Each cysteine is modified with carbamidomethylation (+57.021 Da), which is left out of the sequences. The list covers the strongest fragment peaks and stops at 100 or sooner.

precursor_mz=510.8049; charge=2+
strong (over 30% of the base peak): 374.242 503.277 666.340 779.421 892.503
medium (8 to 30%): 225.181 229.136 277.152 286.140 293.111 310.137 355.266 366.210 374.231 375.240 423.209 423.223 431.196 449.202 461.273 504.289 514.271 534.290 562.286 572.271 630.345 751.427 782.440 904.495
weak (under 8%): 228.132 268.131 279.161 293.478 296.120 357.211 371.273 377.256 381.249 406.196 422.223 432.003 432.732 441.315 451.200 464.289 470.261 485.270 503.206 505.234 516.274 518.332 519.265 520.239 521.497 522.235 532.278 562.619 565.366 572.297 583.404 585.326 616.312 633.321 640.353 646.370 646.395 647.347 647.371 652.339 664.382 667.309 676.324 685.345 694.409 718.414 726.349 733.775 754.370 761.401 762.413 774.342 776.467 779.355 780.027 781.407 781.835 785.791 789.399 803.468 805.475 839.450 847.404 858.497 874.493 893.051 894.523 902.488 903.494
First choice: KLIYEK[Formyl]AK
Est. probability: 50%
Lower-ranked matches: KLIYEKAK[Formyl], 40%
Positional isomers that this scan does not fully resolve.
Peak identities, taking the likeliest candidate: {"228.132": "internal-K[Formyl]A", "277.152": "internal-IY", "293.111": "internal-YE", "355.266": "b3", "357.211": "y3-NH3", "374.242": "y3", "406.196": "internal-IYE", "449.202": "internal-YEK[Formyl]", "485.270": "y4-H2O", "503.277": "y4", "518.332": "b4", "520.239": "internal-YEK[Formyl]A", "562.286": "internal-IYEK[Formyl]", "630.345": "b5-NH3", "647.371": "b5", "666.340": "y5", "761.401": "y6-H2O", "779.421": "y6", "803.468": "b6", "874.493": "b7", "892.503": "y7"}

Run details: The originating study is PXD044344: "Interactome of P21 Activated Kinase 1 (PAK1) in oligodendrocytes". Taxon: Rattus norvegicus. Conditions of this sample: material: primary oligodendrocyte culture cells; treatment: anti-PAK1 immunoprecipitation; time: 4 days in vitro; extract: PAK1 immunoprecipitate, in-gel trypsin digest. The peptides come from proteins digested with trypsin. The instrument used was timsTOF Pro.